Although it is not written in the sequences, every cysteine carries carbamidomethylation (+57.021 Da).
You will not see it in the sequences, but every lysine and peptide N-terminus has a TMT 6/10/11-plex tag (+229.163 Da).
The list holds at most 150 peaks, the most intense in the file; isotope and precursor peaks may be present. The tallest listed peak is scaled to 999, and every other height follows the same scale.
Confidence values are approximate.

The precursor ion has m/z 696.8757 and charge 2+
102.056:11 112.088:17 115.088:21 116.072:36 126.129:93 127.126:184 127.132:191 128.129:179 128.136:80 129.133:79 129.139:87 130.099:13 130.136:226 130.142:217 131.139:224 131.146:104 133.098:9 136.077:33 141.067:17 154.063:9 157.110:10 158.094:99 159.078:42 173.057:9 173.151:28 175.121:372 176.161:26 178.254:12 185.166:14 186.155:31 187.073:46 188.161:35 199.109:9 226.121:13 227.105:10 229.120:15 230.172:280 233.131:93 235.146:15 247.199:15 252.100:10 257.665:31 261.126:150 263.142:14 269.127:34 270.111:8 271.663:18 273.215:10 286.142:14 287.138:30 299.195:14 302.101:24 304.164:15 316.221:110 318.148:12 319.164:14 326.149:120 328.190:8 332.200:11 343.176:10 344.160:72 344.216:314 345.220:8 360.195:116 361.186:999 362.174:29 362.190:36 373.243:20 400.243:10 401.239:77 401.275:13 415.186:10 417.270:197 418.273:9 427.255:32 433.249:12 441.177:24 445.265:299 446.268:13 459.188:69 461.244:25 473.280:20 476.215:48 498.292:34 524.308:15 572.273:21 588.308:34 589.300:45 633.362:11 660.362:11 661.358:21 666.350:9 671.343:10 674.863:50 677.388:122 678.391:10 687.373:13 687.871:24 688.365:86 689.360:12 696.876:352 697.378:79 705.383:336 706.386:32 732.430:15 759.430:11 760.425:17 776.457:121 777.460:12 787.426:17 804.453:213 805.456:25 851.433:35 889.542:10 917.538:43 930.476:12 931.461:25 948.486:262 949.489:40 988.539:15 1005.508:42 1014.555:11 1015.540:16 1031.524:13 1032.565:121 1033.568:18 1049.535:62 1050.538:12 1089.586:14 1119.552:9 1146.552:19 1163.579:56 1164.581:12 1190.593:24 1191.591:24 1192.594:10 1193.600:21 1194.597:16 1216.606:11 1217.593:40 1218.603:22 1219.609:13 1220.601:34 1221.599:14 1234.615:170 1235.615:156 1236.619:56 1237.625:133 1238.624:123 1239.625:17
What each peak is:
175.121  y1
304.164  y2
361.186  y3
476.215  y4
589.300  y5
688.365  y6
851.433  y7
948.486  y8
1049.535  y9
344.216  b1
445.265  b2
705.383  b4
804.453  b5
917.538  b6
1032.565  b7
1089.586  b8
157.110  y1-18
158.094  y1-17
287.138  y2-17
343.176  y3-18
344.160  y3-17
459.188  y4-17
572.273  y5-17
671.343  y6-17
930.476  y8-18
931.461  y8-17
1031.524  y9-18
427.255  b2-18
524.308  b3-18
687.373  b4-18
787.426  b5-17
1014.555  b7-18
1015.540  b7-17
316.221  a1
417.270  a2
677.388  a4
776.457  a5
889.542  a6
687.871  precursor-18^2
696.876  precursor^2
159.078  int. GE-28
173.057  int. DG
187.073  int. GE
199.109  int. TP
229.120  int. ID
233.131  int. PY-28
235.146  int. YV-28
261.126  int. PY
263.142  int. YV
286.142  int. IDG
302.101  int. DGE
328.190  int. VID
360.195  int. PYV
362.174  int. TPY
415.186  int. IDGE
461.244  int. TPYV
473.280  int. PYVI
588.308  int. PYVID
102.056  immonium E
112.088  immonium R-17
136.077  immonium Y
230.172  tag ion
126.129  tag reporter
127.126  tag reporter
127.132  tag reporter
128.129  tag reporter
128.136  tag reporter
129.133  tag reporter
129.139  tag reporter
130.136  tag reporter
130.142  tag reporter
131.139  tag reporter
131.146  tag reporter
345.220  b1+i
362.190  y3+i
418.273  a2+i
446.268  b2+i
678.391  a4+i
697.378  precursor^2+i
706.386  b4+i
777.460  a5+i
805.456  b5+i
949.489  y8+i
1033.568  b7+i
1050.538  y9+i
Likeliest peptide: NTPYVIDGER 0.99
Calculated monoisotopic mass: 1391.7248 Da; Mass error: +8.7 ppm; Backbone bonds with an ion: 9 of 9; Taxon: Desulfitobacterium hafniense; Neutral mass: 1391.737 Da

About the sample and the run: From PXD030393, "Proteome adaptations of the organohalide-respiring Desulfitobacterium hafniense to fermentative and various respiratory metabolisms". Sample from Desulfitobacterium hafniense DCB-2. Recorded for this sample: strain: DCB-2; material: cells; extract: OFF-Gel peptide fraction; fraction: 02. Digested with trypsin. Instrument: Orbitrap Fusion Lumos; fragmentation: HCD.